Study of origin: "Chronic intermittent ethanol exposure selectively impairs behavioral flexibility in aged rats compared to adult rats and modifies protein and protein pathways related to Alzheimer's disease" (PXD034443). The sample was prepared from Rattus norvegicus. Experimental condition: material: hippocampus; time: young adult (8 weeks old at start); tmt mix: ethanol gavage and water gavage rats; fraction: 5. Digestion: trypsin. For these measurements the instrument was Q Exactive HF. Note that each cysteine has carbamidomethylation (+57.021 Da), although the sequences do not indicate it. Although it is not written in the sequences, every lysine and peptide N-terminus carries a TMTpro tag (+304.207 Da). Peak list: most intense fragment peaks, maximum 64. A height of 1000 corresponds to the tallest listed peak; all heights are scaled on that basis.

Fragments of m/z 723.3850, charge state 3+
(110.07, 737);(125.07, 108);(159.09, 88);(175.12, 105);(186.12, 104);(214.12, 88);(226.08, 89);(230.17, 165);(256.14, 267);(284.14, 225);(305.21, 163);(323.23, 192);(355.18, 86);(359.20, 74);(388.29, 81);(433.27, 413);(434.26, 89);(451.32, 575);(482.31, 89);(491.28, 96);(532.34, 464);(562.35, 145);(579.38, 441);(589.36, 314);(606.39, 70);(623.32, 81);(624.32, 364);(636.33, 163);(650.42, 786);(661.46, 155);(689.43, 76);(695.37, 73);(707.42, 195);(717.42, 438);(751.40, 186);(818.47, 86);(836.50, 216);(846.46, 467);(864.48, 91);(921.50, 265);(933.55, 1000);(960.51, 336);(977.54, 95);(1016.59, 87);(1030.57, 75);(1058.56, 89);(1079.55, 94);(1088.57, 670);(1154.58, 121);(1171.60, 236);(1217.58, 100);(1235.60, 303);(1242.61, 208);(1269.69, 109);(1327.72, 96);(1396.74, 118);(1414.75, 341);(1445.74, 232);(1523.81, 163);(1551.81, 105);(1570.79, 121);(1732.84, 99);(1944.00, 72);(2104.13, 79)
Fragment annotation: 451.32 y1 +K; 579.38 y2 +Q; 650.42 y3 +A; 836.50 y4 +W; 933.55 y5 +P; 433.27 b1 +Q; 532.34 b2 +V; 589.36 b3 +G; 717.42 b4 +Q; 846.46 b5 +E; 960.51 b6 +N; 1088.57 b7 +Q; 1235.60 b8 +M[+15.9949]; 562.35 y2-17; 1016.59 y6-64; 1171.60 b8-64; 689.43 a4; 818.47 a5; 256.14 int. PW-28; 284.14 int. PW; 355.18 int. PWA; 159.09 imm. W; 305.21 whole tag
Proposed sequence: QVGQENQM[+15.9949]PWAQK
Certainty: 99%
Modifications: oxidation on M8 | Calculated monoisotopic mass: 2167.1341 Da | Error: -0.4 ppm | Explained intensity: 57% | Bonds covered: 12 of 12 | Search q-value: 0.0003 | Source protein: Maleylacetoacetate isomerase (Gstz1, P57113) | Location: 121-133 | Species: Rattus norvegicus